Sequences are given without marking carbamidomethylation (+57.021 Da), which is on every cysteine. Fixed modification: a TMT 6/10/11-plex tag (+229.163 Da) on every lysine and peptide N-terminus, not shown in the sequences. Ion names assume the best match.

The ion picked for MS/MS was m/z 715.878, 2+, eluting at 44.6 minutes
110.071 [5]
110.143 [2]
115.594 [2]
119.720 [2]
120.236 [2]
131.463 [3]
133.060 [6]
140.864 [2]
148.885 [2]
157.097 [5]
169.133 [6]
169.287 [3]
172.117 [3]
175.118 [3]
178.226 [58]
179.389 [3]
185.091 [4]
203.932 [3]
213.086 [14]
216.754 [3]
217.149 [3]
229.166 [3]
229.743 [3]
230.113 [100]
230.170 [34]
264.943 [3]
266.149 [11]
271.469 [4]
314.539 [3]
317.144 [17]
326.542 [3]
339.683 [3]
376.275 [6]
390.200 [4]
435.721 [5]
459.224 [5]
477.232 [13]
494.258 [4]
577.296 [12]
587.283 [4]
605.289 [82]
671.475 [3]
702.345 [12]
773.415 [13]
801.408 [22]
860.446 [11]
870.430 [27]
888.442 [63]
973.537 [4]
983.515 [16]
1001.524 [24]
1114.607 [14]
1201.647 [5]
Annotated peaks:
y1 +N: 133.060
y2 +P: 230.113
y3 +S: 317.144
b1 +C: 390.200
b2 +S: 477.232
b3 +Q: 605.289
b4 +P: 702.345
b5 +V: 801.408
b6 +S: 888.442
b7 +I: 1001.524
b8 +L: 1114.607
b9 +S: 1201.647
y2-NH3: 213.086
b2-H2O: 459.224
b3-H2O: 587.283
b6-H2O: 870.430
b7-H2O: 983.515
a3: 577.296
a5: 773.415
a6: 860.446
a7: 973.537
int. SP-CO: 157.097
int. SP: 185.091
intact tag: 230.170
What it could be:
1. CSQPVSILSPN, probability 99%
Mods: only the fixed ones
Chemical formula: C58[13C]4H104N15[15N]O20S
Backbone bonds with an ion: 10 of 10
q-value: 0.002
From protein: Acrosin-binding protein (Acrbp, Q6AY33)
Protein positions: 121-131
Peptide ends: one end was not made by the enzyme

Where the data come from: The origin of the sample is Rattus norvegicus. Thermal proteome profiling is applied to tissues from animals dosed with the histone deacetylase inhibitor panobinostat, and to whole blood, to map proteome-wide thermal stability and organ-specific target and off-target engagement. Samples heated across a temperature range are multiplexed with TMT10 labels, so each run holds several temperature points. Digestion: trypsin. Mass spectrometer: Q Exactive. Fragmentation method: HCD.